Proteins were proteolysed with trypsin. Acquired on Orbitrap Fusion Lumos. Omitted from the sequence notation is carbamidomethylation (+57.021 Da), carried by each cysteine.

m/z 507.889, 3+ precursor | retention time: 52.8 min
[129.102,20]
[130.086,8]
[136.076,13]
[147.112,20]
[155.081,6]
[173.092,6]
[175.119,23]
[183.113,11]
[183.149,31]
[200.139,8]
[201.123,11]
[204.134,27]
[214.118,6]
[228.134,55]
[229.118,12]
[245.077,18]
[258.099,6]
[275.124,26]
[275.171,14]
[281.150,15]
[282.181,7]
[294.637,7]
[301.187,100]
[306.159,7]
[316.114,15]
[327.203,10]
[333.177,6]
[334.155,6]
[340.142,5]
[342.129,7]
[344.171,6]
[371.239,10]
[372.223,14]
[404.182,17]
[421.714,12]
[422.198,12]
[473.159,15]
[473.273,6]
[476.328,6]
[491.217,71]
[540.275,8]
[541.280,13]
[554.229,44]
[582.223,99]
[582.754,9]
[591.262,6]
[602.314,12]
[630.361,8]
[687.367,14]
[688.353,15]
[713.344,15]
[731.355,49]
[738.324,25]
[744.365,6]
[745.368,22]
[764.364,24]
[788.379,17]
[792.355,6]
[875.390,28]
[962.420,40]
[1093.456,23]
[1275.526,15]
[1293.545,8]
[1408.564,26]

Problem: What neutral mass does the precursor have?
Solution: Neutral mass = 3 × (m/z − 1.00728) = 1520.645 Da.

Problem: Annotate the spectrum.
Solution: 962.420 [y8+] | 875.390 [y7+] | 204.134 [y2+] | 1408.564 [y12+] | 738.324 [y6+] | 1093.456 [y9+] | 129.102 [y1-H2O+] | 147.112 [y1+] | 1275.526 [y11-H2O+] | 316.114 [int(DEA)] | 229.118 [b2+] | 201.123 [a2+] | 582.754 [y10++] | 130.086 [y1-NH3+] | 1293.545 [y11+] | 333.177 [y3+] | 591.262 [y5+]

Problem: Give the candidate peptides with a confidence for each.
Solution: LDEAMSHFEEEGK
Confidence: firm

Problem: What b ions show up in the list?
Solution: b2.

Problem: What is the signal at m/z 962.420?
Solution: Identity of m/z 962.420: y8+ - the last 8 residues (SHFEEEGK), charge 1+.